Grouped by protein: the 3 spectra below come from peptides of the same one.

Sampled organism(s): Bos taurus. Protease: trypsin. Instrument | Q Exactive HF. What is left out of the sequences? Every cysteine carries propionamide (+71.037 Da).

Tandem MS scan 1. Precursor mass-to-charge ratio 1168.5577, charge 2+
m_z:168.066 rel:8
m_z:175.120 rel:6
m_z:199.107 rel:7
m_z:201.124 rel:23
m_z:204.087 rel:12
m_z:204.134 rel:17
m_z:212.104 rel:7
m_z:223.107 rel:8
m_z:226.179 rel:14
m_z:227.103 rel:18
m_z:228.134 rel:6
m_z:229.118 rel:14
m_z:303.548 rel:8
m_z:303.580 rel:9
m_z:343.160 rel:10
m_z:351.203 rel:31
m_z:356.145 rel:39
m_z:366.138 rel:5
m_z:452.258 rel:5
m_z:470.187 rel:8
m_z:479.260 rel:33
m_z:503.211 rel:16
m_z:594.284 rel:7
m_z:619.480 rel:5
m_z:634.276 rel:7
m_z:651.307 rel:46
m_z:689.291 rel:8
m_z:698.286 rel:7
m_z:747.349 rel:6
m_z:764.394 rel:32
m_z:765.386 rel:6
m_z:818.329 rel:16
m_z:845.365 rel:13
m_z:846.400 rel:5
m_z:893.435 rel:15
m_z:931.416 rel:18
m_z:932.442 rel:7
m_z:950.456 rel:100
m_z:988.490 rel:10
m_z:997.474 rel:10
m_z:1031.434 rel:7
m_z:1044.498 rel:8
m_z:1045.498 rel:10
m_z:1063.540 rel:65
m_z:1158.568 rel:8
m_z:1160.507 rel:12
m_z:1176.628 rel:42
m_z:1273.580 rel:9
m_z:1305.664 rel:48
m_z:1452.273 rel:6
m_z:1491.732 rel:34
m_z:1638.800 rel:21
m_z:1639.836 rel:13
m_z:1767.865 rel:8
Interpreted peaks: y2 +GK = 204.134; y3 +F = 351.203; y5 +GA = 479.260; y6 +D = 594.284; y7 +G = 651.307; y8 +L = 764.394; y9 +E = 893.435; y10 +G = 950.456; y11 +I = 1063.540; y12 +I = 1176.628; y13 +E = 1305.664; y14 +W = 1491.732; y15 +F = 1638.800; y16 +E = 1767.865; y18^2 +PE = 997.474; b2 +DL = 229.118; b3 +N = 343.160; b6 +PEE = 698.286; b7 +F = 845.365; b8 +W = 1031.434; b10 +EI = 1273.580; y7-NH3 = 634.276; y10-H2O = 932.442; y19-H2O^2 = 1045.498; a2 = 201.124; internal PE-CO = 199.107; internal NP = 212.104; internal PE = 227.103; internal LN = 228.134; internal PEE = 356.145; internal NPEE = 470.187; internal PEEF = 503.211; internal PEEFW = 689.291; internal PEEFWE = 818.329
Call: DLNPEEFWEIIGELGDGAFGK - 0.99

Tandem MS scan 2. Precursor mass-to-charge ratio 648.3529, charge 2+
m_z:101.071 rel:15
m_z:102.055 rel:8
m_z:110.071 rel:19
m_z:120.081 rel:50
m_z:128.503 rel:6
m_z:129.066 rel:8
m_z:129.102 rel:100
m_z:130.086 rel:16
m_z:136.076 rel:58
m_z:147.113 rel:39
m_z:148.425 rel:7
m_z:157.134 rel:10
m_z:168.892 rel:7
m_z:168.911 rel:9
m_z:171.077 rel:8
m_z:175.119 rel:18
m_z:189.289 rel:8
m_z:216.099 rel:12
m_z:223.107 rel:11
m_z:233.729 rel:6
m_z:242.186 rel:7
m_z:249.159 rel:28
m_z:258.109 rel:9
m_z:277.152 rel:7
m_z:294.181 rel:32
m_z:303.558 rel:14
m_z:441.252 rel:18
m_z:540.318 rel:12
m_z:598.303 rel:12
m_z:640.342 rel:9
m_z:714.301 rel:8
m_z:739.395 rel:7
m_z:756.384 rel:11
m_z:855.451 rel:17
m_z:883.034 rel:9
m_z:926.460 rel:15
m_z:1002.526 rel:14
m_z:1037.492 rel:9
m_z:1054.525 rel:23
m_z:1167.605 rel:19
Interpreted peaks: y1 +K = 147.113; y2 +F = 294.181; y3 +F = 441.252; y4 +V = 540.318; y7 +EQE = 926.460; y8 +Q = 1054.525; y9 +L = 1167.605; b2 +KL = 242.186; b6 = 756.384; b7 +V = 855.451; b8 +F = 1002.526; y1-H2O = 129.102; y1-NH3 = 130.086; y2-NH3 = 277.152; y8-NH3 = 1037.492; internal QE = 258.109; Imm-Q = 101.071; Imm-E = 102.055; Imm-F = 120.081
Call: KLQEQEVFFK - 0.99

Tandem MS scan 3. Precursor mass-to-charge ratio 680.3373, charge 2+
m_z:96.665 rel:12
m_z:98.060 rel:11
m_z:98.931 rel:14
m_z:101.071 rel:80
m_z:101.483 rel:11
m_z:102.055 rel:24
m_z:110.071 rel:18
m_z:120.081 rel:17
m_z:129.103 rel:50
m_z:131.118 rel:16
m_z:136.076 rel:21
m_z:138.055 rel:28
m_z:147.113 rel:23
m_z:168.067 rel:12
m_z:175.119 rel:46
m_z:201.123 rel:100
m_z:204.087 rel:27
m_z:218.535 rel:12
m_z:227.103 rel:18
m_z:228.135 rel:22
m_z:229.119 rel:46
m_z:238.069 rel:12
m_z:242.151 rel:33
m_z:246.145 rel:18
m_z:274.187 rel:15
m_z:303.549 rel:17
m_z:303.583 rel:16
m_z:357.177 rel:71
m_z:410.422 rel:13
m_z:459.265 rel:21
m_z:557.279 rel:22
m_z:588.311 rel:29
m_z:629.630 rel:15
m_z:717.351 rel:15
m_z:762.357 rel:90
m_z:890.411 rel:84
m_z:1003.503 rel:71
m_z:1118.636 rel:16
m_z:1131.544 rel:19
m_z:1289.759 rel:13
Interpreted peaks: y1 +R = 175.119; y2 +V = 274.187; y4 +AN = 459.265; y5 +E = 588.311; y6 +C = 762.357; y7 +Q = 890.411; y8 +L = 1003.503; y9 +Q = 1131.544; b2 +DL = 229.119; b3 +Q = 357.177; y9-H2O^2 = 557.279; a2 = 201.123; internal LQ = 242.151; Imm-Q = 101.071; Imm-E = 102.055
Call: DLQLQCEANVR - 0.99

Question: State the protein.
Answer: non-specific serine/threonine protein kinase (SLK, G3X696).

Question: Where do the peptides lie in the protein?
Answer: DLNPEEFWEIIGELGDGAFGK (27-47), DLQLQCEANVR (1138-1148), KLQEQEVFFK (1201-1210).

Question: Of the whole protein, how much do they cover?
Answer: 42 of the 1240 residues, or 3%.